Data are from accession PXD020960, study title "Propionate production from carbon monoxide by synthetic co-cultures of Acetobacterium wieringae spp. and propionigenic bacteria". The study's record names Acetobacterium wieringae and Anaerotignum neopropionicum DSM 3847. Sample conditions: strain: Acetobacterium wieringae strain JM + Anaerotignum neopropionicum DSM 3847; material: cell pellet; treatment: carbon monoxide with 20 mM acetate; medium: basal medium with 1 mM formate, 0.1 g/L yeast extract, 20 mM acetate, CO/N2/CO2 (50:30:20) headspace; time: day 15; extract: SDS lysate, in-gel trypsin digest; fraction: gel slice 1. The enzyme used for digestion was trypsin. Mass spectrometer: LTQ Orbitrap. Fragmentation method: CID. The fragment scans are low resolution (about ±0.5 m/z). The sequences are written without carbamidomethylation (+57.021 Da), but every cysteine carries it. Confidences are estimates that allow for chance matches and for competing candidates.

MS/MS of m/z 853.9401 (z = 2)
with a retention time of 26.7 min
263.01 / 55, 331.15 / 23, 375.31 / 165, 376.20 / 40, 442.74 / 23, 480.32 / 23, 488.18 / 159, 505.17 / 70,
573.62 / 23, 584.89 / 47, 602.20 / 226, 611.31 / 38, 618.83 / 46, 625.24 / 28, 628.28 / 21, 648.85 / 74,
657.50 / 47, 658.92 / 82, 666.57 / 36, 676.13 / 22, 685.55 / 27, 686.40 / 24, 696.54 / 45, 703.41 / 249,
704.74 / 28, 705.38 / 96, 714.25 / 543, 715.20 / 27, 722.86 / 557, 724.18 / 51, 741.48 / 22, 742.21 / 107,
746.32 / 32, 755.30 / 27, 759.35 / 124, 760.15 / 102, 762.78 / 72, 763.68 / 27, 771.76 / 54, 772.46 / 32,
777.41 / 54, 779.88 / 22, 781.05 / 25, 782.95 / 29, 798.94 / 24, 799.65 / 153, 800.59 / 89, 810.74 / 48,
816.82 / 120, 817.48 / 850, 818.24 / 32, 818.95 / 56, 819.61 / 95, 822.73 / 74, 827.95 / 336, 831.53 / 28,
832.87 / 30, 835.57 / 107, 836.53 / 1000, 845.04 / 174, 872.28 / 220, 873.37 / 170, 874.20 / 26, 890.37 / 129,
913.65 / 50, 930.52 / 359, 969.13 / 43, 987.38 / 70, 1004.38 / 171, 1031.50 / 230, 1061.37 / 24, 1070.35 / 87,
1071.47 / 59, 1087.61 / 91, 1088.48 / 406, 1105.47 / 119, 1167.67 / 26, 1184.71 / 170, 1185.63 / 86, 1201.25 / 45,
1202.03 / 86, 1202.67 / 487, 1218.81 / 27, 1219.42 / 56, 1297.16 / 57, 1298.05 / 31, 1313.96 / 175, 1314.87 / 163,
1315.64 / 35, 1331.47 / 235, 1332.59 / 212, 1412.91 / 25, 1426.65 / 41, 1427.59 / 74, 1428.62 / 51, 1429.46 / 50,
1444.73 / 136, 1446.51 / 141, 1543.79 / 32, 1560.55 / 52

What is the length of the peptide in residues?
15 residues in total.

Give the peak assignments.
| m/z | ion |
|---|---|
| 375.31 | y3 |
| 488.18 | y4 |
| 703.41 | y6 |
| 817.48 | y7 |
| 930.52 | y8 |
| 1031.50 | y9 |
| 1088.48 | y10 |
| 1202.67 | y11 |
| 1331.47 | y12 |
| 1444.73 | y13 |
| 722.86 | y13++ |
| 263.01 | b2 |
| 505.17 | b4 |
| 676.13 | b6 |
| 777.41 | b7 |
| 890.37 | b8 |
| 1004.38 | b9 |
| 1105.47 | b10 |
| 1219.42 | b11 |
| 1446.51 | b13 |
| 1560.55 | b14 |
| 1426.65 | y13-H2O |
| 1427.59 | y13-NH3 |
| 759.35 | b7-H2O |
| 872.28 | b8-H2O |
| 987.38 | b9-NH3 |
| 1087.61 | b10-H2O |
| 602.20 | y5 or b5-NH3 |
| 845.04 | prec-H2O++ |

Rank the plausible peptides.
YVLENGTINTNLNNK
Conf.: 0.99

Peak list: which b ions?
b2, b4, b6, b7, b8, b9, b10, b11, b13 and b14.

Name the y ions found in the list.
y3, y4, y6, y7, y8, y9, y10, y11, y12 and y13.